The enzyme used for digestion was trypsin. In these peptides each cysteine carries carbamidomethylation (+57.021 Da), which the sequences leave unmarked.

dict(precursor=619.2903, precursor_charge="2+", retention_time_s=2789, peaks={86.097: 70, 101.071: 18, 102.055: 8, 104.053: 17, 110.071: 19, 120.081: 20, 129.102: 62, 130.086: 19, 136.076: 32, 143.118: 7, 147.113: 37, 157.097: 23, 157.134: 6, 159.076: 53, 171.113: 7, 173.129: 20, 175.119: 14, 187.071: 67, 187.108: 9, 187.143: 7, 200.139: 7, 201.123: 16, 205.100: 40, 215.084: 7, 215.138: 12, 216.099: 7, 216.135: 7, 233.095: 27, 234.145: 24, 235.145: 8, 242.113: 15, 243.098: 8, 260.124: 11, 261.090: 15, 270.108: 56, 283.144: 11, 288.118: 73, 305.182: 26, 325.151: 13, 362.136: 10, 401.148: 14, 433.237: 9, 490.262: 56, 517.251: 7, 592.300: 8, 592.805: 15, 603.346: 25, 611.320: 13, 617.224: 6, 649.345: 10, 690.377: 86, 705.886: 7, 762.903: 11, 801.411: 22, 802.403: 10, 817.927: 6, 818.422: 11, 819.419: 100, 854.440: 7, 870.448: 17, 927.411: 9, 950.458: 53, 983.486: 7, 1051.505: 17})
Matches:
1. DATMESLGQASK - very high, 99%
PTMs: none | Monoisotopic mass: 1236.5656 Da | Error: +0.3 ppm | Neutral mass: 1236.566 Da | Order not fixed by the main ion series: D1-A2
Fragment annotation:
86.097: Imm-L/I
101.071: Imm-Q
102.055: Imm-E
104.053: Imm-M
129.102: y1-H2O
130.086: y1-NH3
143.118: LG-CO internal
147.113: y1
159.076: a2
171.113: LG internal
173.129: SL-CO internal
187.071: b2
201.123: SL internal
205.100: TM-CO internal
215.084: TM-H2O internal
216.135: y2-H2O
233.095: TM internal
234.145: y2
260.124: a3
261.090: ME internal
270.108: b3-H2O
288.118: b3
305.182: y3
362.136: TME internal
401.148: b4-H2O
433.237: y4
490.262: y5
517.251: y10-H2O++
603.346: y6
617.224: b6-H2O
690.377: y7
801.411: y8-H2O
819.419: y8
950.458: y9
1051.505: y10